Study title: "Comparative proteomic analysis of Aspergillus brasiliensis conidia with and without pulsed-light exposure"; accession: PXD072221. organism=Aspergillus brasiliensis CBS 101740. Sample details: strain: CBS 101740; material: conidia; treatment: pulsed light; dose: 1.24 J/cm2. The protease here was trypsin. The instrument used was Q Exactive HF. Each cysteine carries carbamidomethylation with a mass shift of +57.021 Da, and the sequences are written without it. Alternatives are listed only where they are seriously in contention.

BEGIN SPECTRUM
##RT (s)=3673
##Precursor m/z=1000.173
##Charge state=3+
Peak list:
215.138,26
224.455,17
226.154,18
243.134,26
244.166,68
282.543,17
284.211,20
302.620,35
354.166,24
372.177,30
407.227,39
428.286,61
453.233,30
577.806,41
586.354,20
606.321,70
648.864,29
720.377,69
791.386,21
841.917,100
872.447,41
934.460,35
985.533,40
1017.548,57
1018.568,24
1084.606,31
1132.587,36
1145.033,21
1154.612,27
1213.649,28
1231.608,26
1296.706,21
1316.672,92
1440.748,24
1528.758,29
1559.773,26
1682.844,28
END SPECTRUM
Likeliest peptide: WRYPSLTIHGIN(deam)GADPSPNQTTAIYPK
Chance of being right: 40%
Next best: none
Precursor neutral mass: 2997.497 Da
Interpreted peaks:
mz,ion
244.166,y2
407.227,y3
1132.587,y10
1316.672,y12
1559.773,y15
1017.548,b8
1154.612,b9
577.806,b9^2
606.321,b10^2
720.377,b12^2
1682.844,b15
841.917,b15^2
226.154,y2-H2O
1145.033,b21-H2O^2
1231.608,b23-NH3^2
215.138,internal LT